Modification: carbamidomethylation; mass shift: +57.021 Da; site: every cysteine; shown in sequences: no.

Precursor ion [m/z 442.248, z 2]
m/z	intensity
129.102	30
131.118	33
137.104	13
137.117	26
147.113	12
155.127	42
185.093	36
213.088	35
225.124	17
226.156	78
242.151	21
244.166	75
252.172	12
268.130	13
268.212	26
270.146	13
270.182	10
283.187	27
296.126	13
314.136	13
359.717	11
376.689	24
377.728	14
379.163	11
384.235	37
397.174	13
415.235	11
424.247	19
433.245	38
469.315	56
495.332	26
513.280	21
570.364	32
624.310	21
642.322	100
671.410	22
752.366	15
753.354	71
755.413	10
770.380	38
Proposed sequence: [Delta:H(2)C(2)]-EGTTPKPK
Probability correct: 0.50
Runners-up: n/a
Measured neutral mass: 882.481 Da
Assigned peaks: 226.156 = y2-H2O, 244.166 = y2, 469.315 = y4, 433.245 = p-H2O 2+, 185.093 = a2, 213.088 = b2, 570.364 = y5, 129.102 = y1-H2O, 671.410 = y6, 296.126 = b3-H2O, 397.174 = b4-H2O, 314.136 = b3, 147.113 = y1

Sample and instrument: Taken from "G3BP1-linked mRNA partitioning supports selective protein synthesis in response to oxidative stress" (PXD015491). Sample origin: Homo sapiens. The study asks how the stress granule nucleator G3BP1 partitions mRNAs and proteins under arsenite-induced oxidative stress in prostate cancer PC-3 cells. For proteomics, APEX proximity labelling compared heavy SILAC cells expressing APEX-G3BP1 with light SILAC cells expressing empty APEX vector, with or without arsenite. Biotinylated proteins were pulled down with streptavidin and the light and heavy samples were mixed per run. Conditions of this sample: strain: PC-3; material: cells; extract: streptavidin pull-down of APEX-biotinylated proteins; silac mix: light empty-vector APEX control and heavy APEX-G3BP1. The protein sample was treated with trypsin for digestion. The instrument in this experiment was Orbitrap Fusion Lumos; ions were fragmented by HCD.